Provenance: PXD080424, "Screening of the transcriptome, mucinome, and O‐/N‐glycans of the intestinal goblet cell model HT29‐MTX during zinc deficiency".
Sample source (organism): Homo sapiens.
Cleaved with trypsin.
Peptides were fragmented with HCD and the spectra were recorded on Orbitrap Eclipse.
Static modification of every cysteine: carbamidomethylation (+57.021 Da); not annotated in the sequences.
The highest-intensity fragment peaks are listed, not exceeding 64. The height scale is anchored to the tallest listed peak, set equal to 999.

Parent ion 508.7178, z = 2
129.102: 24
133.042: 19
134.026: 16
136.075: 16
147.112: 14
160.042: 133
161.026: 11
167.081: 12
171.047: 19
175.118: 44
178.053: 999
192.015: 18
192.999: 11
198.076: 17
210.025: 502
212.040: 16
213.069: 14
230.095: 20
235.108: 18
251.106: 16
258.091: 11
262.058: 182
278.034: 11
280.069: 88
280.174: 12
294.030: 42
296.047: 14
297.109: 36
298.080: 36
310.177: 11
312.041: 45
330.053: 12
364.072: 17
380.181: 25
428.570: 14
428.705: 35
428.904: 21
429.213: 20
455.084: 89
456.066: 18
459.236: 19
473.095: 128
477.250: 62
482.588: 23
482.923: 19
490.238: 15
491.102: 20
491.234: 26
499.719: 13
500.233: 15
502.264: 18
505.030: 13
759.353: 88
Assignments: 175.118 (y1+ +R), 502.264 (y4+ +TPE), 759.353 (y6+ +PC), 380.181 (y6++), 428.705 (y7++ +P), 258.091 (b2+ +CP), 133.042 (a1+), 230.095 (a2+), 499.719 (parent-H2O++)
Peptide call: CPPCTPER - 0.90
Calculated monoisotopic mass: 1015.4215 Da
Bond coverage: 4 of 7
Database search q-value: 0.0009
Protein match: Insulin-like growth factor-binding protein 2 (IGFBP2, P18065)
Precursor neutral mass: 1015.421 Da
Residues whose order the peaks leave open: P3-C4, T5-E7